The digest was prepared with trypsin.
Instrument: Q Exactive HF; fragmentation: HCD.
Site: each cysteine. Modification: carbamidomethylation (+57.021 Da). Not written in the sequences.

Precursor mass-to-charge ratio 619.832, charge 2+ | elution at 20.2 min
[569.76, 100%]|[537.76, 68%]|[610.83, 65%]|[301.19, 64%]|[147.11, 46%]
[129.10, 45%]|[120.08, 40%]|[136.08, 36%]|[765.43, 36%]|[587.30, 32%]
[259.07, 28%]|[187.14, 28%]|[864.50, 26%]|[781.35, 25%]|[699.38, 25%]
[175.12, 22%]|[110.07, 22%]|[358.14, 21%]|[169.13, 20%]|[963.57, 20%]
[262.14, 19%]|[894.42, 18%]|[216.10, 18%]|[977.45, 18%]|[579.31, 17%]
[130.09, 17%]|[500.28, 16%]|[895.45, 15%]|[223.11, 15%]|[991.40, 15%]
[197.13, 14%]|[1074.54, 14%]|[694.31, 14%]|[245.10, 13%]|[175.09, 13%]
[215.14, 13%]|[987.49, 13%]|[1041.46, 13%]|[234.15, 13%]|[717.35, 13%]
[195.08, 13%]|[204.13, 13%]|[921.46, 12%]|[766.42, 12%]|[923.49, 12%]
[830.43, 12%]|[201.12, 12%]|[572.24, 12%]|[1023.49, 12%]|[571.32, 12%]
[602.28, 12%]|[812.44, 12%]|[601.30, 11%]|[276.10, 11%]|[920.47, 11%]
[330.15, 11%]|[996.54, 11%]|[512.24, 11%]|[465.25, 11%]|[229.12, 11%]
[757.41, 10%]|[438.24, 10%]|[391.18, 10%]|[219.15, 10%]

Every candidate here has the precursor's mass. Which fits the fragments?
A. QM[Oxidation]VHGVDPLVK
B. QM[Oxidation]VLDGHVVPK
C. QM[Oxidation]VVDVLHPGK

Answer: C

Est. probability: 99%
Annotation: 147.11 = y1; 204.13 = y2; 301.19 = y3; 438.24 = y4; 765.43 = y7; 864.50 = y8; 963.57 = y9; 276.10 = b2; 129.10 = y1-H2O; 130.09 = y1-NH3; 259.07 = b2-NH3; 572.24 = b5-NH3; 920.47 = b8-H2O; 921.46 = b8-NH3; 1074.54 = b10-H2O; 610.83 = parent-H2O²⁺; 465.25 = DVLH internal; 110.07 = immonium H